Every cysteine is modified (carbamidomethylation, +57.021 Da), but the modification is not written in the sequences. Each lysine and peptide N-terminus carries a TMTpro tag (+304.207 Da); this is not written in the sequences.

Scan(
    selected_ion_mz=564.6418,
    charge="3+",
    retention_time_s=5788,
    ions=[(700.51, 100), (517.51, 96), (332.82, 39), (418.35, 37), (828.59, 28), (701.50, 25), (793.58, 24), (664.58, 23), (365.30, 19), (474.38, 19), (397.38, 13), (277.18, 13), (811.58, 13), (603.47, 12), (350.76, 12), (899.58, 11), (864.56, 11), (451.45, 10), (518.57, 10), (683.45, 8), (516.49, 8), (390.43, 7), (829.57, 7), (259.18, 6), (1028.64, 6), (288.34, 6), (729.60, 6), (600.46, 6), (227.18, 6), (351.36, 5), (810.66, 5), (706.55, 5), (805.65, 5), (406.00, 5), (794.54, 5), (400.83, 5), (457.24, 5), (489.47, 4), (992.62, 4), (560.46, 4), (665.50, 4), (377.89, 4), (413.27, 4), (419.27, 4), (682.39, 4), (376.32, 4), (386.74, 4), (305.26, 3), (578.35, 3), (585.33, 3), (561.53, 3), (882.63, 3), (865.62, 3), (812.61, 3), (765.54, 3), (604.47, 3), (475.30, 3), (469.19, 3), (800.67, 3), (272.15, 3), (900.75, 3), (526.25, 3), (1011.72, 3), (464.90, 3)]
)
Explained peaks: 288.34 y_2+, 474.38 y_3+, 603.47 y_4+, 700.51 y_5+, 350.76 y_5++, 828.59 y_6+, 899.58 y_7+, 1028.64 y_8+, 418.35 b_1+, 517.51 b_2+, 664.58 b_3+, 332.82 b_3++, 793.58 b_4+, 397.38 b_4++, 864.56 b_5+, 992.62 b_6+, 811.58 y_6-NH3+, 390.43 a_1+, 489.47 a_2+, 419.27 b_1+ 13C, 475.30 y_3+ 13C, 518.57 b_2+ 13C, 604.47 y_4+ 13C, 665.50 b_3+ 13C, 701.50 y_5+ 13C, 794.54 b_4+ 13C, 812.61 y_6-NH3+ 13C, 829.57 y_6+ 13C, 865.62 b_5+ 13C, 900.75 y_7+ 13C
Interpretation: LVM[Oxidation]EAQPEWLR (0.99)
Modified residues: oxidation on M3 | Matched intensity: 75% | Backbone bonds with an ion: 9 of 10

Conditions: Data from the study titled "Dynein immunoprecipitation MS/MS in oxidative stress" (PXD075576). In terms of species, the sample is from Homo sapiens. Digestion: trypsin. Acquisition: HCD on Orbitrap Eclipse. Expect fragment mass errors of up to 0.5 m/z.